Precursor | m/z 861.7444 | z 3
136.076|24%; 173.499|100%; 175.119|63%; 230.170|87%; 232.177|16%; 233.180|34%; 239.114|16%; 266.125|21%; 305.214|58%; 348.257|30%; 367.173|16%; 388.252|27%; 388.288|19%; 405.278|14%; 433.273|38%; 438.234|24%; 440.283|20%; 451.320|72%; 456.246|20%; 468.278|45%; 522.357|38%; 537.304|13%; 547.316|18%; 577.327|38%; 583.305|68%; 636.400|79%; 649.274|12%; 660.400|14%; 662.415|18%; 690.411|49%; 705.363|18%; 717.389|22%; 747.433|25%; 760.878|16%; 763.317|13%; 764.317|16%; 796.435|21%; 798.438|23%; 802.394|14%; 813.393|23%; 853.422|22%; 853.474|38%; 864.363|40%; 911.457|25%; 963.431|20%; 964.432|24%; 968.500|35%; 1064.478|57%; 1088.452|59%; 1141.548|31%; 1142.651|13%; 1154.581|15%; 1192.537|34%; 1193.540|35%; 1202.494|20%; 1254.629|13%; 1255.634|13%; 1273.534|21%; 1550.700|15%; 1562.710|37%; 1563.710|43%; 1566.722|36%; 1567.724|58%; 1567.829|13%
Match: [+304.2071]-QSGLYDGQTHQTVTNC[+57.0215]AQDR (99%)
Modified residues: a TMTpro tag on the N-terminus and carbamidomethylation on C16
Formula: C99[13C]7H168N32[15N]2O39S
Calculated mass: 2582.2104 Da
Share of listed intensity explained: 33%
Backbone bonds with an ion: 13 of 19
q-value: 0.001
Protein: Formin-binding protein 1 (Fnbp1, Q8R511)
Taxon: Rattus norvegicus
Observed mass: 2582.211 Da
Order not shown by the fragments: S2-G3, G7-T9, C16-D19
Identified fragments: 175.119 (y1) | 649.274 (y5) | 763.317 (y6) | 864.363 (y7) | 963.431 (y8) | 1064.478 (y9) | 1192.537 (y10) | 433.273 (b1) | 577.327 (b3) | 690.411 (b4) | 853.474 (b5) | 968.500 (b6) | 1254.629 (b9) | 802.394 (b12-NH3^2) | 405.278 (a1) | 662.415 (a4) | 367.173 (internal-QTH) | 136.076 (imm. Y) | 305.214 (intact tag) | 964.432 (y8 isotope) | 1193.540 (y10 isotope) | 1255.634 (b9 isotope)

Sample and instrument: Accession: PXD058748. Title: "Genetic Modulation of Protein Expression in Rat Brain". The sample is from Rattus norvegicus. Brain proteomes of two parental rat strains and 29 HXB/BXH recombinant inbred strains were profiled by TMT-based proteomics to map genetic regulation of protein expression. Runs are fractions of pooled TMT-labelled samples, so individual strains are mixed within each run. Sample details: material: whole brain. Digested with trypsin. The instrument was Orbitrap Fusion, and the fragmentation method was HCD.